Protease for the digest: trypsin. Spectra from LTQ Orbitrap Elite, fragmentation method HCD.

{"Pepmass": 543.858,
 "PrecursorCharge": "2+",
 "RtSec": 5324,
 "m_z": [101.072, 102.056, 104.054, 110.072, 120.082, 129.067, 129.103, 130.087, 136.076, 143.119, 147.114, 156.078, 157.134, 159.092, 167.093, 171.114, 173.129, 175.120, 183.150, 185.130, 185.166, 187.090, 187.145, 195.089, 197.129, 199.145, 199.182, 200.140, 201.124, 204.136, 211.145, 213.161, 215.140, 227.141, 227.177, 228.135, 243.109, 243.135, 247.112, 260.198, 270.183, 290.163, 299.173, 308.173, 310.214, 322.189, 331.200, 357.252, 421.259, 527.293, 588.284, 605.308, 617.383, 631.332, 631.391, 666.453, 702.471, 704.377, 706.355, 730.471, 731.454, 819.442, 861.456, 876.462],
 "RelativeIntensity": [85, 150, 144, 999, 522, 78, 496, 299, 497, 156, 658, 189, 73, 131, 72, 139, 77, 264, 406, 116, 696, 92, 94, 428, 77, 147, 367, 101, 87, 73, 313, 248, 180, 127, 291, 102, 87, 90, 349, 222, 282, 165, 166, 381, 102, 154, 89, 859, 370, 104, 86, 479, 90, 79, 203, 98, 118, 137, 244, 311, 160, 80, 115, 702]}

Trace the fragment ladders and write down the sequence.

In neutral form, the 2+ precursor at m/z 543.858 has a mass of 1085.701 Da.

y series, reading in from the C-terminus, initial value water plus a proton (19.018):
y1 147.114: +128.096 = K
y2 260.198: +113.084 = L/I
y3 357.252: +97.054 = P
y(n) 666.453: +309.201 = a gap that this step does not resolve
Delta (MH+ - last y): 420.26 = a gap that this step does not resolve

b series, reading in from the N-terminus, initial value a proton (1.007):
b2 195.089: +194.082 = a gap that may be G + H (this step gives no order)
b3 308.173: +113.084 = L/I
b4 421.259: +113.086 = L/I
b6 631.391: +210.132 = a gap that may be L/I + P (this step gives no order)
b7 730.471: +99.080 = V
MH+ less water exceeds the last b ion by 338.23, corresponding to a gap that this step does not resolve

Sequence with mass gaps: [194.082 Da]LL[210.132 Da]VPLK. L stands for leucine or isoleucine, which have the same mass.

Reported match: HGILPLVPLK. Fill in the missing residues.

HG accounts for the 194.082 gap (calc. 194.080).
PL accounts for the 210.132 gap (calc. 210.137).
Whole peptide: calculated 1085.696 Da, measured 1085.701.

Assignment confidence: 99%
Peak assignments: imm(H) 110.07; y1-18 129.10; y1-17 130.09; y1 147.11; a2 167.09; b2 195.09; y2 260.20; b3-18 290.16; b3 308.17; internal PLV 310.21; y3 357.25; b4 421.26; b6 631.39; y6 666.45; a7 702.47; b7 730.47
Probably mixed in: VLGLTPGEFR/2 at m/z 544.81, with y1 175.12; b2 213.16; b3 270.18; y2 322.19; y5 605.31; y6 706.36; y7 819.44; y8 876.46